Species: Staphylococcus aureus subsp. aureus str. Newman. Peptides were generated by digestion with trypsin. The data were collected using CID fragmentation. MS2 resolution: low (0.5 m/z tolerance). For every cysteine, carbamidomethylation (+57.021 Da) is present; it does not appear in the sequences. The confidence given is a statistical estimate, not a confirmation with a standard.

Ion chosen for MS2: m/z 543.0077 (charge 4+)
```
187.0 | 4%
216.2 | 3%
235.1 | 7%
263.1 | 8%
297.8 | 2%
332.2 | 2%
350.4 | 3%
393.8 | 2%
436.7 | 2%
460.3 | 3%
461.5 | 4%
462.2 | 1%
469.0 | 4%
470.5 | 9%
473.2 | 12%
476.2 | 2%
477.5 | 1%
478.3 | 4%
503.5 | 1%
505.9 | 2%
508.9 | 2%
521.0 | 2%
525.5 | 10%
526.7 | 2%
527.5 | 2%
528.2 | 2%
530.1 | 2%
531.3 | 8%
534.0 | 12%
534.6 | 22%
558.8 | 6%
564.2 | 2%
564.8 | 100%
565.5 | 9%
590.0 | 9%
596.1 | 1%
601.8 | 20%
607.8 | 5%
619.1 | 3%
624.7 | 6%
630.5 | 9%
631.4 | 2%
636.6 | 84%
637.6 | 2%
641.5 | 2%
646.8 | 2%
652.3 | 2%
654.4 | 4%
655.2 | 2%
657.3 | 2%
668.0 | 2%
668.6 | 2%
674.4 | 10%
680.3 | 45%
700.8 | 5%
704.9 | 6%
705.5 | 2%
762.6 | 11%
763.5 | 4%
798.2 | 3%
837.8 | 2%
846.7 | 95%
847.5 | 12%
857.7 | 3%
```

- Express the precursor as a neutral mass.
  Applying (m/z − 1.00728) × 4 yields 2168.002 Da.

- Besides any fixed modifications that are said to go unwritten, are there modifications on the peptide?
  No modification to report.

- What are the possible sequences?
  MMSQPADTEEGRIEQYKR
Est. probability: 0.99
Alternative assignments: none close

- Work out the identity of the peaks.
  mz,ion
235.1,a2
263.1,b2
470.5,y11(3+)
478.3,b4
525.5,y8(2+)
564.8,y14(3+)
590.0,y9(2+)
630.5,y16-18(3+)
636.6,y16(3+)
654.4,y10(2+)
680.3,y17(3+)
704.9,y11(2+)
762.6,y12(2+)
846.7,y14(2+)

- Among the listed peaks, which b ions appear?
  b2 and b4.

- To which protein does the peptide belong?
  Uncharacterized hydrolase SAV2581 (SAV2581, Q99R57), residues 176 to 193.